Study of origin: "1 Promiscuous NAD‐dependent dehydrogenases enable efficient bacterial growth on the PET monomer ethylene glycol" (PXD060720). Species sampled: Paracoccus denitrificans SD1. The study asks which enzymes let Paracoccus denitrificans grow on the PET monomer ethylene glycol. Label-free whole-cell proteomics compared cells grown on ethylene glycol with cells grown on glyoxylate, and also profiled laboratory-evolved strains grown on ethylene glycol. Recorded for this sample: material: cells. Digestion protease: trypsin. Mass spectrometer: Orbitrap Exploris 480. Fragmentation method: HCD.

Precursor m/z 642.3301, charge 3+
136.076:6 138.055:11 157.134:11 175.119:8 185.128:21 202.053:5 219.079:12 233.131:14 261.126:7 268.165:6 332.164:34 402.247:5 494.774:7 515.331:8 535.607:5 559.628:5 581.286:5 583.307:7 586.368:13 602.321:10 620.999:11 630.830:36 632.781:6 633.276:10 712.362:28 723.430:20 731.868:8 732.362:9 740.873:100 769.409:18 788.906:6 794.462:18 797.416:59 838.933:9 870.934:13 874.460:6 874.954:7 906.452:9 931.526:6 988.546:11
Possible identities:
- IAM(+15.99)LGYGSQGHAHALNLR (high, 99%)
Modified residues: oxidation on M3
Share of listed intensity explained: 85%
Backbone bonds with an ion: 15 of 17
Protein: Ketol-acid reductoisomerase (NADP(+)) (ilvC, A1B2W3)
Species: Paracoccus denitrificans
Matched peaks:
136.076: Y immonium
157.134: a2
175.119: y1
185.128: b2
219.079: internal AM(+15.99)
233.131: internal M(+15.99)L-CO
261.126: internal M(+15.99)L
268.165: b3-CH4SO
332.164: b3
402.247: y3
494.774: y9++
515.331: y4
586.368: y5
602.321: y11++
620.999: parent-CH4SO+++
630.830: y12++
712.362: y13++
723.430: y6
731.868: y14-H2O++
732.362: y14-NH3++
740.873: y14++
788.906: y15-NH3++
794.462: y7
797.416: y15++
838.933: y16-CH4SO++
870.934: y16++
906.452: y17++
931.526: y8
988.546: y9